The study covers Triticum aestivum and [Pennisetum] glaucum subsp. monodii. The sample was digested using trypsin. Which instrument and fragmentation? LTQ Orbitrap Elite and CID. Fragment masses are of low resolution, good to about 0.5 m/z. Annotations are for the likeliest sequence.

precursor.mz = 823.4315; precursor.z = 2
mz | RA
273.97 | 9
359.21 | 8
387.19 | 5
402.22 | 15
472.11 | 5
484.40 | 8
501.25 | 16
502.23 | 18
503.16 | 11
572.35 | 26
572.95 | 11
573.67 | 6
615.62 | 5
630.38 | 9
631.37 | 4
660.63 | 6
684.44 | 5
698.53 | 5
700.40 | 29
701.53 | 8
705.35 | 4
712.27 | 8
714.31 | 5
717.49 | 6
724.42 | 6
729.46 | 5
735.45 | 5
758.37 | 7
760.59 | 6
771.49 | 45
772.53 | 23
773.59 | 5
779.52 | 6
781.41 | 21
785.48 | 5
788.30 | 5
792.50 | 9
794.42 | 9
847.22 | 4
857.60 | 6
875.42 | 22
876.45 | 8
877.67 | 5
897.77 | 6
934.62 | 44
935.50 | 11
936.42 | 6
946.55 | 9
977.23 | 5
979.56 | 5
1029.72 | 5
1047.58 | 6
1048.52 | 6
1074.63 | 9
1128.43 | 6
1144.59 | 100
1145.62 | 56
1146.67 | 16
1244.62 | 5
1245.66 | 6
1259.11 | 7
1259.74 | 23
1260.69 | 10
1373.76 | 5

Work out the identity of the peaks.
1144.59 is y10 | 771.49 is y7 | 934.62 is y8 | 700.40 is y6 | 572.35 is y5 | 772.53 is y7 13C | 1259.74 is y11 | 875.42 is b8 | 502.23 is b5 | 501.25 is y4 | 402.22 is y3 | 572.95 is y10²⁺ | 935.50 is y8 13C | 1260.69 is y11 13C | 946.55 is b9 | 273.97 is b3 | 1074.63 is b10 | 630.38 is y11²⁺ | 701.53 is y6 13C | 359.21 is a4 | 484.40 is b5-H2O or y4-NH3 | 876.45 is b8 13C | 712.27 is b7 | 857.60 is b8-H2O | 1128.43 is b11-NH3 | 1047.58 is y9 | 1244.62 is b12 | 684.44 is a7 | 387.19 is b4

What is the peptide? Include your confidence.
SEGLDPLYAQAVQVR, almost certain

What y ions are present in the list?
y3, y4, y5, y6, y7, y8, y9, y10 and y11.